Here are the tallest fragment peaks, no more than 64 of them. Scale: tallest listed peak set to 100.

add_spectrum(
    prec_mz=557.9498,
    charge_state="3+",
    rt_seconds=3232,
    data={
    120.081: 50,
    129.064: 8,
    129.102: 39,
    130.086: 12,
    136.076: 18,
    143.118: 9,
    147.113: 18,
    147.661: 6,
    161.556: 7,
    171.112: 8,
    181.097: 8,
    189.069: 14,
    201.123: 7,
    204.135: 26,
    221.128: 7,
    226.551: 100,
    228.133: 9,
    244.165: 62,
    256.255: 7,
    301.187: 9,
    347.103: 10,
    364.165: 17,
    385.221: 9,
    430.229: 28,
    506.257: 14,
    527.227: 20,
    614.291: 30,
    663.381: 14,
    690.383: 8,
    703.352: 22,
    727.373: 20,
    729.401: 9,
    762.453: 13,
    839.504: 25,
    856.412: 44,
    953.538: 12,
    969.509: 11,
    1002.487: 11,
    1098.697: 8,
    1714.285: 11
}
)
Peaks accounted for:
- 129.102: y1-H2O
- 130.086: y1-NH3
- 147.113: y1
- 244.165: y2
- 347.103: internal C(cam)AD
- 385.221: b3
- 430.229: y4
- 614.291: b6
- 703.352: y6
- 727.373: b7
- 856.412: b8
- 969.509: b9
Suggested sequence: RIDGDGLEIIC(cam)ADPK, 0.99
Molecular formula: C70H118N20O25S
Precursor error: -1.3 ppm
Intensity explained: 40%
Bonds covered: 8 of 14
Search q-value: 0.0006
Observed mass: 1670.828 Da

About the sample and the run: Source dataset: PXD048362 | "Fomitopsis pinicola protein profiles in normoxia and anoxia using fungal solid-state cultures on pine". The analysed material came from Fomitopsis pinicola. enzyme=trypsin. Data were collected on Orbitrap Exploris 480.